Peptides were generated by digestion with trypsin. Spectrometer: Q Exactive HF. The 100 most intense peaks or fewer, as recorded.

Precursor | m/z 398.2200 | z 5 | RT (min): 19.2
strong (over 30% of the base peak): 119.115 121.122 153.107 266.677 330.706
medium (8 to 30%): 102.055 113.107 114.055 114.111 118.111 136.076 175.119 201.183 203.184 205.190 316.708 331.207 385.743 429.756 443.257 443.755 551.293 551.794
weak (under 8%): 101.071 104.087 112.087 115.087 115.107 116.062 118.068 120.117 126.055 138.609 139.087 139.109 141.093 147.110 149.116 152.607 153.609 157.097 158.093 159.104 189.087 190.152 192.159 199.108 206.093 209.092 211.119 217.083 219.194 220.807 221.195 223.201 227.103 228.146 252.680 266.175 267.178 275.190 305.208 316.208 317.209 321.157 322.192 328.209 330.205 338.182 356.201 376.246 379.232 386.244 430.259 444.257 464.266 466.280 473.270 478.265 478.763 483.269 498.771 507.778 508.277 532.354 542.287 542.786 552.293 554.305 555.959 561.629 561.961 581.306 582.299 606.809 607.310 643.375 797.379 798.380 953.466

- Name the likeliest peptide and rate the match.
  [iTRAQ8plex]-ARQPESEDK[iTRAQ8plex]YR (confidence 99%)

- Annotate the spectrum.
  101.071 → imm(Q)
102.055 → imm(E)
112.087 → imm(R-NH3)
113.107 → tag reporter
114.111 → tag reporter
115.107 → tag reporter
118.111 → tag reporter
119.115 → tag reporter
120.117 → tag reporter
121.122 → tag reporter
136.076 → imm(Y)
158.093 → y1-NH3+
175.119 → y1+
266.677 → b2++
267.178 → b2++ isotope
321.157 → y2-NH3+
322.192 → b3-NH3++
330.706 → b3++
331.207 → b3++ isotope
338.182 → y2+
376.246 → b1+
379.232 → b4++
385.743 → y3++
386.244 → y3++ isotope
443.257 → y4++
443.755 → y4++ isotope
444.257 → y4++ 2nd isotope
478.265 → b6-H2O++
478.763 → b6-H2O++ isotope
498.771 → y5-H2O++
507.778 → y5++
508.277 → y5++ isotope
532.354 → b2+
542.287 → y6-H2O++
542.786 → b7-H2O++
551.293 → y6++
551.794 → y6++ isotope
552.293 → y6++ 2nd isotope
606.809 → y7-H2O++
607.310 → y7-H2O++ isotope
643.375 → b3-NH3+

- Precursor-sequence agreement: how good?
  The computed m/z is 398.2222; the error is therefore -5.4 ppm.